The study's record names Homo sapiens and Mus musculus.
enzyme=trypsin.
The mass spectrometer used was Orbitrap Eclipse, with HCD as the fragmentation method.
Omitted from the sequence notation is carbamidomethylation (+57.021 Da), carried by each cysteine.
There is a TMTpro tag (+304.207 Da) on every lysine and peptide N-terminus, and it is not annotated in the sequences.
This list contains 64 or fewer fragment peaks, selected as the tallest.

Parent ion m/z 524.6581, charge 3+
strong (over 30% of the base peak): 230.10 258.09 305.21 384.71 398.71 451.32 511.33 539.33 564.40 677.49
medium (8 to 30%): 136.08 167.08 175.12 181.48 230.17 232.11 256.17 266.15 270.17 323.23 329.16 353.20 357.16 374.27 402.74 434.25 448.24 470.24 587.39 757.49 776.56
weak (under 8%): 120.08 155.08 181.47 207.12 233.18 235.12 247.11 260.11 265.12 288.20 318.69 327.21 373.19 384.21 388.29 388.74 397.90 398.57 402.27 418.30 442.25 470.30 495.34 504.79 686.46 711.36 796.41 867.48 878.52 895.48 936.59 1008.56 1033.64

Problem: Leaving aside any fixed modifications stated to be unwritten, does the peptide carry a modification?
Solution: No, none to report.

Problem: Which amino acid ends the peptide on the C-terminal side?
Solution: Lysine, written K.

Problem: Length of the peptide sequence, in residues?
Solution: 8 residues long.

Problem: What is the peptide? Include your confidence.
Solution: {"PHPCVLLK": "99%"}

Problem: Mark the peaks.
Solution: 451.32 [y1] | 564.40 [y2] | 677.49 [y3] | 776.56 [y4] | 936.59 [y5] | 1033.64 [y6] | 402.27 [b1] | 539.33 [b2] | 270.17 [b2++] | 318.69 [b3++] | 796.41 [b4] | 398.71 [b4++] | 895.48 [b5] | 448.24 [b5++] | 1008.56 [b6] | 504.79 [b6++] | 374.27 [a1] | 511.33 [a2] | 867.48 [a5] | 207.12 [HP-CO internal] | 230.10 [PC-CO internal] | 232.11 [CV-CO internal] | 235.12 [HP internal] | 258.09 [PC internal] | 260.11 [CV internal] | 357.16 [PCV internal] | 373.19 [CVL internal] | 470.24 [PCVL internal] | 305.21 [cleaved tag]

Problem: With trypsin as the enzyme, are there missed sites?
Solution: None.